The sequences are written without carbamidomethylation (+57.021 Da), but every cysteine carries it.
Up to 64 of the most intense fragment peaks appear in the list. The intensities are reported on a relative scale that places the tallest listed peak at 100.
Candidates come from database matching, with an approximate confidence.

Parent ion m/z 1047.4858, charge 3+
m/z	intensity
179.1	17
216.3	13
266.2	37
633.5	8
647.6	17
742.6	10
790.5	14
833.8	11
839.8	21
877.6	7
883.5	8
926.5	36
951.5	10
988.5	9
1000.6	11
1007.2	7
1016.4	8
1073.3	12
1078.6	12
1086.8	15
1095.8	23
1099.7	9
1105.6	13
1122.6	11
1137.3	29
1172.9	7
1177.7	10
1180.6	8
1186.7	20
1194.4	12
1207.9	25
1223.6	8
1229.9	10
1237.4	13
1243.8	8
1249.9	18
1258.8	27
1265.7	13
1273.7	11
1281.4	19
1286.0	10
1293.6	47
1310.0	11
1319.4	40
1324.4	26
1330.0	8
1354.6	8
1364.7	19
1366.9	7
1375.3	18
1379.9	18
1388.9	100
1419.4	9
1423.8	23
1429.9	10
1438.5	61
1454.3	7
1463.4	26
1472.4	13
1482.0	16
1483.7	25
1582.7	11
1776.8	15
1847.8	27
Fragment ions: y1 (179.1) | y2 (266.2) | y8 (951.5) | y11^2+ (633.5) | y12 (1364.7) | y17 (1847.8) | y22^2+ (1177.7) | y25^2+ (1319.4) | y28^2+ (1463.4) | b2 (216.3) | b12 (1180.6) | b13 (1293.6) | b13^2+ (647.6) | b18 (1776.8) | b20^2+ (1016.4) | b22^2+ (1095.8) | b24^2+ (1207.9) | b25^2+ (1258.8) | b25^3+ (839.8) | b26^2+ (1324.4) | b26^3+ (883.5) | b27^2+ (1388.9) | b27^3+ (926.5) | b28^2+ (1438.5) | b29^2+ (1482.0) | b29^3+ (988.5) | y19-H2O^2+ (1000.6) | y28-H2O^2+ (1454.3) | b11-H2O (1105.6) | b22-H2O^2+ (1086.8) | b27-H2O^2+ (1379.9) | y11 or a13 (1265.7)
Proposed peptides: {"SQSSNPGEAKHGIPEAADVRGTPQTMEVSC": "firm, 99%"}
Modified residues: only the fixed ones
Error: +1.8 ppm
Share of listed intensity explained: 65%
Backbone bonds with an ion: 15 of 29
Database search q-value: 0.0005
Source protein: Protein NDRG3 isoform X1 (NDRG3, A0A6J0ST60)
Species: Pogona vitticeps
Residues whose order the peaks leave open: S1-Q2, S3-N5, P6-E8, A9-G12, P14-D18, G21-T22, P23-Q24

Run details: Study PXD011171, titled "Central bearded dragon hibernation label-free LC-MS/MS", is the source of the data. Source organism: Pogona vitticeps. Proteins were proteolysed with trypsin. Tandem mass spectra were obtained on Orbitrap Fusion Lumos. Fragment m/z values are accurate only to about 0.5.